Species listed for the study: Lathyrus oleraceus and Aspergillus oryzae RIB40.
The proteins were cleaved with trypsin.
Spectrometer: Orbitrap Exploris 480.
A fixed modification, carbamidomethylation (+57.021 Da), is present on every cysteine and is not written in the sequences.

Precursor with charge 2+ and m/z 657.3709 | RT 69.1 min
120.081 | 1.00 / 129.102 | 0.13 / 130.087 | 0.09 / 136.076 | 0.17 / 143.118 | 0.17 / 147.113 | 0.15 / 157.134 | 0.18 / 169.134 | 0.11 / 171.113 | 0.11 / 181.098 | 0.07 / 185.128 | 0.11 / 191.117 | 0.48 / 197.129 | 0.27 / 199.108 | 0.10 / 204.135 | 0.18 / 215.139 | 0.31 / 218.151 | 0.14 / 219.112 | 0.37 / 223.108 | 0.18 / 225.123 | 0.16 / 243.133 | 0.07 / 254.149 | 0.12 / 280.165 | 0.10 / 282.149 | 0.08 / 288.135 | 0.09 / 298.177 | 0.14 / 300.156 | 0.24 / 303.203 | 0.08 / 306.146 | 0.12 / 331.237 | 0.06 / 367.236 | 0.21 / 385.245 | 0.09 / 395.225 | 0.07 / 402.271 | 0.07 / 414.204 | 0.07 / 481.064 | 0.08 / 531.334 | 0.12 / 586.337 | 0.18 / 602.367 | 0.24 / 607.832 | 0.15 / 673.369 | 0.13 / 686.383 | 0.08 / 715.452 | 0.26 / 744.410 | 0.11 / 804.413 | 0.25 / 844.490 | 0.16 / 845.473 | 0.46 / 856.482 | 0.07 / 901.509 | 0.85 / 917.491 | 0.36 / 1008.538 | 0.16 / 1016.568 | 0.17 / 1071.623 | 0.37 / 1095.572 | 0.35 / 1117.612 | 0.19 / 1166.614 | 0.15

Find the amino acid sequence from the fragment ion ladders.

The precursor ion at m/z 657.3709 carries charge 2+, so its neutral mass is 1312.727 Da.

For the y series, read from the C-terminus and start from water plus a proton (19.018):
y1 147.113: +128.095 = K
y2 204.135: +57.022 = G
y3 303.203: +99.068 = V
y5 586.337: +283.134 = a gap, perhaps P + W
y6 673.369: +87.032 = S
y7 804.413: +131.044 = M
y8 917.491: +113.078 = L/I
y9 1016.568: +99.077 = V
y10 1117.612: +101.044 = T
From the last y ion to the intact peptide (MH+): 196.12 = a gap, perhaps P + V

b ladder, read from the N-terminal end, beginning with a proton (1.007):
b2 197.129: +196.122 = a gap, perhaps P + V
b3 298.177: +101.048 = T

That gives [196.122]TVLMS[283.134]VGK; these steps do not settle the rest. L = Leu or Ile.

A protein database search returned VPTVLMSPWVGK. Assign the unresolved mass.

196.122 = VP (calculated 196.121)
283.134 = PW (calculated 283.132)
Its calculated mass is 1312.721 Da, and the precursor gives 1312.727.

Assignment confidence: 99%
Fragment ions: 129.102 y1-H2O; 130.087 y1-NH3; 147.113 y1; 169.134 a2; 197.129 b2; 204.135 y2; 280.165 b3-H2O; 298.177 b3; 303.203 y3; 586.337 y5; 607.832 y11^2; 673.369 y6; 804.413 y7; 917.491 y8; 1016.568 y9; 1117.612 y10
Probable second peptide in the scan: FASYTNDIALAK (2+, m/z 657.34): 218.151 y2; 219.112 b2; 306.146 b3; 331.237 y3; 402.271 y4; 845.473 y8; 1008.538 y9; 1095.572 y10; 1166.614 y11